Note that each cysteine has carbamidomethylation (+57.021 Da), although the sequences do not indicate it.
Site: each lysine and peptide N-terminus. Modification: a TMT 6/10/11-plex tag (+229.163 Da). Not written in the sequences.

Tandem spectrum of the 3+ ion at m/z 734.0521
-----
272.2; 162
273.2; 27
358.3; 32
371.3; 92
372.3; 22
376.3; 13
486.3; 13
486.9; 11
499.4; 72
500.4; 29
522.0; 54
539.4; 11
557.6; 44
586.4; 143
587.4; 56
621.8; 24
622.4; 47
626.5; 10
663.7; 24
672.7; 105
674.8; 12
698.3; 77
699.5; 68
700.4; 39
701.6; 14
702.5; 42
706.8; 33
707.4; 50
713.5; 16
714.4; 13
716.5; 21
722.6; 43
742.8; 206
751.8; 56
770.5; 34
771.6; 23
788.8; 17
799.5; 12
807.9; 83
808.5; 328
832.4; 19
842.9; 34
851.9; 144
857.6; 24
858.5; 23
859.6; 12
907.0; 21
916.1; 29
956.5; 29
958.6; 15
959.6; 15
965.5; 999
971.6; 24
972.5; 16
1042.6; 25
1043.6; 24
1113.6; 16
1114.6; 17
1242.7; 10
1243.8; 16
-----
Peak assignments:
272.2 → y2 +PR
371.3 → y3 +V
499.4 → y4 +Q
586.4 → y5 +S
770.5 → y7 +AI
857.6 → y8 +S
358.3 → b1 +Q
971.6 → b8
1042.6 → b9 +A
1113.6 → b10 +A
557.6 → b10(2+)
1242.7 → b11 +E
621.8 → b11(2+)
672.7 → b12(2+) +T
807.9 → b15(2+) +SAI
742.8 → b14-H2O(2+) or b14-NH3(2+)
372.3 → y3 iso1
500.4 → y4 iso1
587.4 → y5 iso1
972.5 → b8 iso1
Potential peptides:
1) QPSGDSGLAAETSAISQVPR (secure, 99%)
PTMs: only the fixed ones; Molecular formula: C89[13C]4H155N26[15N]O34; Monoisotopic mass: 2199.1334 Da; Precursor error: +0.5 ppm; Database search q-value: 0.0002; Species: Homo sapiens; Measured neutral mass: 2199.134 Da; Residues whose order the peaks leave open: P2-L8, A14-I15, P19-R20

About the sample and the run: The sample comes from Homo sapiens. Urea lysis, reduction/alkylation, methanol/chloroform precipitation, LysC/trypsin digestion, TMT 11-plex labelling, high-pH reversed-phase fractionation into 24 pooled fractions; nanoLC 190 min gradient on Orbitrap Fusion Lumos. Protease: trypsin. Instrument and fragmentation method: Orbitrap Fusion Lumos, CID. Low-resolution MS/MS; allow 0.5 m/z on fragment masses.